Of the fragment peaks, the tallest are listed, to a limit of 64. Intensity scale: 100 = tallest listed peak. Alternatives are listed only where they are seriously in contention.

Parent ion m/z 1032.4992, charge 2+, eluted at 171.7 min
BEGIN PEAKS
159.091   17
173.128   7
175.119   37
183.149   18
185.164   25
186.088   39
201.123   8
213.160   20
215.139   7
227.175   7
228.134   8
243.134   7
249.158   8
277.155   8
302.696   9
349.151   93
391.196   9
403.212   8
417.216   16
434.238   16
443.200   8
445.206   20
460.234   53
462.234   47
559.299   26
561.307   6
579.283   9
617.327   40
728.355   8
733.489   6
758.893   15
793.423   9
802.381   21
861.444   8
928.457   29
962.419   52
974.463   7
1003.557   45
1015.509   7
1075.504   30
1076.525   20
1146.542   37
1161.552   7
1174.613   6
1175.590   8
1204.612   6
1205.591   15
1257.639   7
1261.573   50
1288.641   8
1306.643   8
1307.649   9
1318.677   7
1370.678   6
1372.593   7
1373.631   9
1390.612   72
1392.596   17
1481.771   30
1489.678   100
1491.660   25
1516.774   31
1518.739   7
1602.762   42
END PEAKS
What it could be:
1. ANYLIVEDAIC[Carbamidomethyl]NEVGPMR - 0.99
Modifications: carbamidomethylation on C11 | Calculated monoisotopic mass: 2062.9816 Da | Share of listed intensity explained: 61% | Bond coverage: 14 of 17 | Taxon: Homo sapiens | Observed mass: 2062.984 Da | Residues whose order the peaks leave open: A1-N2, N12-E13, P16-M17
Peak labels: 175.119 -> y1, 185.164 -> int. IV-CO, 186.088 -> b2, 213.160 -> int. IV, 227.175 -> int. LI, 249.158 -> int. YL-CO, 277.155 -> int. YL, 349.151 -> b3, 391.196 -> int. NYL, 403.212 -> y3, 434.238 -> a4, 445.206 -> b4-NH3, 460.234 -> y4, 462.234 -> b4, 559.299 -> y5, 802.381 -> y7, 962.419 -> y8, 1075.504 -> y9, 1146.542 -> y10, 1261.573 -> y11, 1372.593 -> y12-H2O, 1390.612 -> y12, 1489.678 -> y13, 1602.762 -> y14

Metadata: Material from Homo sapiens was analysed. Recorded for this sample: strain: OVISE; material: cultured cells; genotype: ARID1A mutant with tet-inducible wild-type ARID1A; treatment: doxycycline (ARID1A induction); dose: 1 µg/ml; time: 96 h; medium: RPMI 1640 with 10% fetal calf serum. Digestion enzyme: trypsin. The peptide ions were fragmented by HCD.